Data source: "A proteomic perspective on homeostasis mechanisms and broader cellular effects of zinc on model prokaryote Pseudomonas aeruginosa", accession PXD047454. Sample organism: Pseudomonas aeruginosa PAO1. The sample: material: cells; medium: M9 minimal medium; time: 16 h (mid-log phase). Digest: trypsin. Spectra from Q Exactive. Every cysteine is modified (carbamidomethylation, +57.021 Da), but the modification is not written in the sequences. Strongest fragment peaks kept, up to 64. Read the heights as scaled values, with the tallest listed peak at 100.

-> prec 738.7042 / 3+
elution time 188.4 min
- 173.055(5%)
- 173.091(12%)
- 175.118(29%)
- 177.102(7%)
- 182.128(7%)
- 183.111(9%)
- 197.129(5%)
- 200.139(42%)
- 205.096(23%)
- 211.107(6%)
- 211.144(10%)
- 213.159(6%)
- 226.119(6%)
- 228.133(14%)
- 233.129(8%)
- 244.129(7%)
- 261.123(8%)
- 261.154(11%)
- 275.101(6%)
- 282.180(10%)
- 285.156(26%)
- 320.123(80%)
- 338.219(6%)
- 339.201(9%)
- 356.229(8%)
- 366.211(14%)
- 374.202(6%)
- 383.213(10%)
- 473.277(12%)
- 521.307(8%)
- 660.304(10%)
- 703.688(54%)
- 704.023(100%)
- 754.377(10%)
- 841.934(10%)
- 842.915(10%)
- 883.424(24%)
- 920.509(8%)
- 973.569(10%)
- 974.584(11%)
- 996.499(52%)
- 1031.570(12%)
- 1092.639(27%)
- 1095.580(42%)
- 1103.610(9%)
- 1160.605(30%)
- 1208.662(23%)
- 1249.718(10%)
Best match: DGFVLSDGSGALVLEELEHAR
Assignment confidence: 0.99
Modifications: none
Formula: C96H152N26O34
Monoisotopic mass: 2213.0964 Da
Share of listed intensity explained: 32%
Bonds covered: 9 of 20
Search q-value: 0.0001
Stretches of unproven order: D1-G2, V4-A11, E16-E18, H19-A20
Annotation: 320.123 b3, 996.499 y8, 1095.580 y9, 175.118 y1, 883.424 y7, 1208.662 y10, 383.213 y3, 754.377 y6, 173.055 b2